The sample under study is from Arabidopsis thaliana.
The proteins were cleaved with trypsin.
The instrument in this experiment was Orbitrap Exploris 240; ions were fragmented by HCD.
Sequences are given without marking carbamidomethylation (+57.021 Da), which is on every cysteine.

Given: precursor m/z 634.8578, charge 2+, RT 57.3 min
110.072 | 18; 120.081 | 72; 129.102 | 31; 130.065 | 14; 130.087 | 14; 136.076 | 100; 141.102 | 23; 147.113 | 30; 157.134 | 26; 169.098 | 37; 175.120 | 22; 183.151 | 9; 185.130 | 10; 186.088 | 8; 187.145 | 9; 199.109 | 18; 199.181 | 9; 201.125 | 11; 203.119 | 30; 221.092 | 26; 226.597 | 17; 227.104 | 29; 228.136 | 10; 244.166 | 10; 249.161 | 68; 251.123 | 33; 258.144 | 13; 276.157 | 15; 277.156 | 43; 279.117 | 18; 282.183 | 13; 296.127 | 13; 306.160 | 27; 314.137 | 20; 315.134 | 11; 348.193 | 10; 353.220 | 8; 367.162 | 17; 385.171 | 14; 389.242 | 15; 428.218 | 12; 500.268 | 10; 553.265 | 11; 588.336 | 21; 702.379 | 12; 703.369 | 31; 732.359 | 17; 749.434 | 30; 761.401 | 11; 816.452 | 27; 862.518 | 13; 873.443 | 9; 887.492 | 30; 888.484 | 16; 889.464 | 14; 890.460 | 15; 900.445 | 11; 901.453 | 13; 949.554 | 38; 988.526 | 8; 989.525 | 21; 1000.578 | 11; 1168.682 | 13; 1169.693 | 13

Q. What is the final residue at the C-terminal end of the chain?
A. Arginine (R)

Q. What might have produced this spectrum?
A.
  YGVSLLFTNVR: 0.99

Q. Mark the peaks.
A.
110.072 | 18 [n/a]; 120.081 | 72 [immonium F]; 129.102 | 31 [n/a]; 130.065 | 14 [n/a]; 130.087 | 14 [n/a]; 136.076 | 100 [immonium Y]; 141.102 | 23 [n/a]; 147.113 | 30 [n/a]; 157.134 | 26 [n/a]; 169.098 | 37 [n/a]; 175.120 | 22 [y(1)]; 183.151 | 9 [n/a]; 185.130 | 10 [n/a]; 186.088 | 8 [n/a]; 187.145 | 9 [n/a]; 199.109 | 18 [n/a]; 199.181 | 9 [n/a]; 201.125 | 11 [n/a]; 203.119 | 30 [n/a]; 221.092 | 26 [b(2)]; 226.597 | 17 [n/a]; 227.104 | 29 [n/a]; 228.136 | 10 [n/a]; 244.166 | 10 [n/a]; 249.161 | 68 [n/a]; 251.123 | 33 [n/a]; 258.144 | 13 [n/a]; 276.157 | 15 [n/a]; 277.156 | 43 [n/a]; 279.117 | 18 [n/a]; 282.183 | 13 [n/a]; 296.127 | 13 [n/a]; 306.160 | 27 [n/a]; 314.137 | 20 [n/a]; 315.134 | 11 [n/a]; 348.193 | 10 [n/a]; 353.220 | 8 [n/a]; 367.162 | 17 [n/a]; 385.171 | 14 [n/a]; 389.242 | 15 [n/a]; 428.218 | 12 [n/a]; 500.268 | 10 [n/a]; 553.265 | 11 [n/a]; 588.336 | 21 [n/a]; 702.379 | 12 [n/a]; 703.369 | 31 [n/a]; 732.359 | 17 [n/a]; 749.434 | 30 [y(6)]; 761.401 | 11 [n/a]; 816.452 | 27 [n/a]; 862.518 | 13 [y(7)]; 873.443 | 9 [n/a]; 887.492 | 30 [n/a]; 888.484 | 16 [n/a]; 889.464 | 14 [n/a]; 890.460 | 15 [n/a]; 900.445 | 11 [n/a]; 901.453 | 13 [n/a]; 949.554 | 38 [y(8)]; 988.526 | 8 [n/a]; 989.525 | 21 [n/a]; 1000.578 | 11 [n/a]; 1168.682 | 13 [n/a]; 1169.693 | 13 [n/a]
Further peaks fit a co-eluting peptide: LYAPESAPALALNAQIEK (3+), giving y(1) 147.113, y(2) 276.157, b(2) 277.156, b(3) 348.193, y(3) 389.242, y(5) 588.336, y(6) 702.379, b(7) 732.359, b(9) 900.445